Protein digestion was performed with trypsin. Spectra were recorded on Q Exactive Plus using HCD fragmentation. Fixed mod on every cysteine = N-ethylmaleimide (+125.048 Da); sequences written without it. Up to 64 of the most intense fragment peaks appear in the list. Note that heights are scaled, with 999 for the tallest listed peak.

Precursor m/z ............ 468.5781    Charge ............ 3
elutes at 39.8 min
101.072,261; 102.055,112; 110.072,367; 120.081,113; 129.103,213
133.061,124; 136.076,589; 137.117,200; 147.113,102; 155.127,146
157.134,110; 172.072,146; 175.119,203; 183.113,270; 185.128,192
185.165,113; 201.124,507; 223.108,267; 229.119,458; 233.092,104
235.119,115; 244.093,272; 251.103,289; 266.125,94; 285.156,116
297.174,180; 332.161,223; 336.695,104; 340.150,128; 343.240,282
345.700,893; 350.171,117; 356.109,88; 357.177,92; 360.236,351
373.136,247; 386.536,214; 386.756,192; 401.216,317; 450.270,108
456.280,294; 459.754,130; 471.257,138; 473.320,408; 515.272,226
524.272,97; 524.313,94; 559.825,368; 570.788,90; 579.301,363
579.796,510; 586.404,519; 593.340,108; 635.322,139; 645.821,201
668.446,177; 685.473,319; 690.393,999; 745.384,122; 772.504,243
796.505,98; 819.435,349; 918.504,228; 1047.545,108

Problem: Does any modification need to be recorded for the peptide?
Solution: Yes. To be listed: a heavy SILAC label on R12.

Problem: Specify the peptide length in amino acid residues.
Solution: Its length is 12 residues.

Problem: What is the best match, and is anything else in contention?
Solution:
- LDQEVEPHSALR(+10), 99%

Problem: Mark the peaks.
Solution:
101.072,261 [imm. Q]; 102.055,112 [imm. E]; 110.072,367 [imm. H]; 120.081,113 [n/a]; 129.103,213 [n/a]
133.061,124 [n/a]; 136.076,589 [n/a]; 137.117,200 [n/a]; 147.113,102 [n/a]; 155.127,146 [n/a]
157.134,110 [n/a]; 172.072,146 [n/a]; 175.119,203 [n/a]; 183.113,270 [n/a]; 185.128,192 [y1]
185.165,113 [n/a]; 201.124,507 [a2]; 223.108,267 [n/a]; 229.119,458 [b2]; 233.092,104 [n/a]
235.119,115 [PH internal]; 244.093,272 [DQ internal]; 251.103,289 [n/a]; 266.125,94 [n/a]; 285.156,116 [n/a]
297.174,180 [y5^2]; 332.161,223 [n/a]; 336.695,104 [y6-H2O^2]; 340.150,128 [b3-NH3]; 343.240,282 [n/a]
345.700,893 [y6^2]; 350.171,117 [n/a]; 356.109,88 [n/a]; 357.177,92 [b3]; 360.236,351 [n/a]
373.136,247 [DQE internal]; 386.536,214 [n/a]; 386.756,192 [n/a]; 401.216,317 [y7-H2O^2]; 450.270,108 [n/a]
456.280,294 [y4]; 459.754,130 [y8^2]; 471.257,138 [n/a]; 473.320,408 [n/a]; 515.272,226 [y9-H2O^2]
524.272,97 [y9^2]; 524.313,94 [n/a]; 559.825,368 [n/a]; 570.788,90 [n/a]; 579.301,363 [y10-H2O^2]
579.796,510 [y10-NH3^2]; 586.404,519 [n/a]; 593.340,108 [y5]; 635.322,139 [n/a]; 645.821,201 [y11^2]
668.446,177 [n/a]; 685.473,319 [n/a]; 690.393,999 [y6]; 745.384,122 [n/a]; 772.504,243 [n/a]
796.505,98 [n/a]; 819.435,349 [y7]; 918.504,228 [y8]; 1047.545,108 [y9]

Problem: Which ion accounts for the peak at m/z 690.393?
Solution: m/z 690.393 is labelled y6, which refers to the last 6 residues (PHSALR), charge 1+.

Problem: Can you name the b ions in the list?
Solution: b2 and b3.

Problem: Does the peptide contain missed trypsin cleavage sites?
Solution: None were missed.